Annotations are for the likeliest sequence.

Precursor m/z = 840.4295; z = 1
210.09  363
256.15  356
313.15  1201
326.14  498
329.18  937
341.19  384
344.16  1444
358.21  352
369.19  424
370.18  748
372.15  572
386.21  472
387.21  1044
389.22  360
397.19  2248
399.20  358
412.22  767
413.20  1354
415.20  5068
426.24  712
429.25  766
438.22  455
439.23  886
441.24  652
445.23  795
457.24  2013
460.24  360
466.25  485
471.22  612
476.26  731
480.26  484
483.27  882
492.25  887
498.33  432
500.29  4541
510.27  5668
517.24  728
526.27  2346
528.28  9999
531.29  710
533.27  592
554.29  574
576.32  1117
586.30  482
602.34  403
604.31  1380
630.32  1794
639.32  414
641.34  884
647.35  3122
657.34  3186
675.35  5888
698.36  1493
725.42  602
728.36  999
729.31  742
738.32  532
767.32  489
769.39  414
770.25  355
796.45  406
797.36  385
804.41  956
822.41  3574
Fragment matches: 313.15: y2; 326.14: b5-H2O; 329.18: SGAL internal; 389.22: GALF internal; 397.19: b6-H2O; 415.20: b6; 426.24: y3; 500.29: a7; 510.27: b7-H2O; 528.28: b7; 554.29: y5; 647.35: a8; 657.34: b8-H2O; 675.35: b8; 769.39: y8; 822.41: precursor-H2O
Peptide call: AAGSGALFF
P(correct): 0.99
Elemental formula: C40H57N9O11; Backbone bonds with an ion: 5 of 8; From protein: Lysoplasmalogenase TMEM86A (TMEM86A, Q8N2M4); Position in protein: 178-186; Observed mass: 839.422 Da; Residues the ladder does not order: A2-S4, G5-A6

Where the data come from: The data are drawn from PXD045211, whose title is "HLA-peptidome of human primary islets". The sample was taken from Homo sapiens. Recorded for this sample: material: pancreatic islets; clinical group: non-diabetic donor; treatment: none (untreated); extract: HLA class I-bound peptides (W6/32 immunoprecipitation). Measurement was carried out with no protease digestion. MS/MS acquired on timsTOF SCP.